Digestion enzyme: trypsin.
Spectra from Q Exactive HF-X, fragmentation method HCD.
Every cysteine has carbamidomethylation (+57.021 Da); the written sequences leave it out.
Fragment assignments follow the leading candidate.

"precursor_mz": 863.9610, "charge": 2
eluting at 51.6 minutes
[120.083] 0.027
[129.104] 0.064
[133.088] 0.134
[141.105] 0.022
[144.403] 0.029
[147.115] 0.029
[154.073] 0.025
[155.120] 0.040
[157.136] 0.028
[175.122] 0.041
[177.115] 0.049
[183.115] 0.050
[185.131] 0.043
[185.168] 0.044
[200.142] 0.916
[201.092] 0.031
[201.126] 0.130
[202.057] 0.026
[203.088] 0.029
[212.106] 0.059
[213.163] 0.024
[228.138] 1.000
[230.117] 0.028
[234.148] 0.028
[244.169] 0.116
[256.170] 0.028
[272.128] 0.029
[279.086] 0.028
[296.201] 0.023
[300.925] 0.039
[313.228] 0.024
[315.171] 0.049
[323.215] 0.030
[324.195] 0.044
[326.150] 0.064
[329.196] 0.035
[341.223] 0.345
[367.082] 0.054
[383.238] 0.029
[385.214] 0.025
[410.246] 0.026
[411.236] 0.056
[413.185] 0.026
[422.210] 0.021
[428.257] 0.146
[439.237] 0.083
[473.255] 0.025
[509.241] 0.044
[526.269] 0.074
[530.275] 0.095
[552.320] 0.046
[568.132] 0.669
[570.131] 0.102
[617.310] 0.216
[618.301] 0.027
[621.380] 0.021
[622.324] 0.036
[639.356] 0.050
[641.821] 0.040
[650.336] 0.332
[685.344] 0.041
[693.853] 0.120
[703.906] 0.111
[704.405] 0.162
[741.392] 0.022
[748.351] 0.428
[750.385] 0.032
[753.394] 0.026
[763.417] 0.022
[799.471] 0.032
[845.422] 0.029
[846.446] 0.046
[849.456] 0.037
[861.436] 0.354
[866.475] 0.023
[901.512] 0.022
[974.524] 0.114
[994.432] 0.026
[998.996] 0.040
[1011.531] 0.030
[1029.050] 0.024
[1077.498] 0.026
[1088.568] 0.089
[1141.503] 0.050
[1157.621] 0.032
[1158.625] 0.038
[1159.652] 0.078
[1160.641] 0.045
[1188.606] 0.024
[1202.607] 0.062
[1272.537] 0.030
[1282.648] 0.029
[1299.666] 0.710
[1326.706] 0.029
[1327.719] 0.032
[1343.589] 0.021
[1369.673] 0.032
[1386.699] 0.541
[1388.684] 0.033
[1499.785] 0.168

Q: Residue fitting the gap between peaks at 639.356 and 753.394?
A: Here the gap is 114.038, a match for asparagine (N) with its residue mass of 114.043.

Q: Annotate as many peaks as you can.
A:
175.12,y1
329.20,y3
473.26,y5
530.28,y6
617.31,y7
748.35,y8
861.44,y9
974.52,y10
1088.57,y11
1202.61,y12
1299.67,y13
650.34,y13++
1386.70,y14
693.85,y14++
1499.79,y15
228.14,b2
341.22,b3
428.26,b4
639.36,b6
753.39,b7
1282.65,y13-NH3
641.82,y13-NH3++
1369.67,y14-NH3
685.34,y14-NH3++
741.39,y15-H2O++
323.22,b3-H2O
324.20,b3-NH3
410.25,b4-H2O
622.32,b6-NH3
849.46,b8-NH3
200.14,a2
313.23,a3
183.12,internal-IS-H2O
201.13,internal-IS
212.11,internal-PN
326.15,internal-PNN
413.19,internal-SPNN
439.24,internal-PNNL
552.32,internal-PNNLI

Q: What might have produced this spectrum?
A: NIISPNNLIMSGGSGPR
Assignment confidence: 99%
Likely co-fragmented peptide: ALAEAMFEDEDAM(ox)IR (2+, m/z 864.39): b2 185.13, b3 256.17, b4 385.21, y8 994.43, y9 1141.50, y10 1272.54